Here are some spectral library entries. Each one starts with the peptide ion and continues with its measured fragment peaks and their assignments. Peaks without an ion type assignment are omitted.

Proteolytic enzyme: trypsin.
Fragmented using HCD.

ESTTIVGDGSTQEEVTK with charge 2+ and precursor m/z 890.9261
129.103	20.2 y1-H2O
130.087	6.6 y1-NH3
147.114	16.0 y1
187.145	9.8 int TI-CO
199.073	7.1 b2-H2O
215.140	10.9 int TI
217.083	6.6 b2
248.162	23.7 y2
272.125	8.6 int VGD
300.121	14.7 b3-H2O
347.232	6.5 y3
401.168	60.2 b4-H2O
419.179	13.9 b4
476.273	9.6 y4
504.271	11.1 a5
514.253	24.9 b5-H2O
532.264	6.6 b5
605.318	10.6 y5
733.379	6.2 y6
834.423	9.7 y7
978.477	30.3 y9
1093.505	16.4 y10
1132.517	6.4 y11-H2O
1133.513	6.6 y11-H2O+i
1150.526	100.0 y11
1231.582	6.4 y12-H2O
1249.597	80.8 y12
1362.681	12.7 y13
Probability correct: 99%

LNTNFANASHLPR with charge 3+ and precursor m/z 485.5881
110.072	65.0 immonium H
120.081	100.0 immonium F
175.120	75.5 y1
211.108	14.4 b2-NH3
228.136	18.6 b2
272.173	38.8 y2
385.257	14.6 y3
522.320	16.9 y4
609.350	23.3 y5
680.390	18.2 y6
794.430	35.1 y7
865.467	36.9 y8
1012.537	15.0 y9
Probability correct: 99%